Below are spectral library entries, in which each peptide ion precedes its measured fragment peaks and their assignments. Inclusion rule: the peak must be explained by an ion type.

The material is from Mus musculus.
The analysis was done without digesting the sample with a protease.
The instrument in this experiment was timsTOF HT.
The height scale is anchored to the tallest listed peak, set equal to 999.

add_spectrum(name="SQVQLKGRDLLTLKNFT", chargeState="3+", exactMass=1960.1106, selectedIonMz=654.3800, peaks=[
    (619.864,752,"b11++"),
    (622.363,234,"y5"),
    (639.366,365,"y11++"),
    (648.375,793,"parent-H2O+++"),
    (703.410,289,"y12++"),
    (790.982,999,"b14++"),
    (815.477,612,"y14-NH3++"),
    (823.987,631,"y14++"),
    (848.009,193,"b15++"),
    (873.517,812,"y15++")
])
Posterior probability: 0.99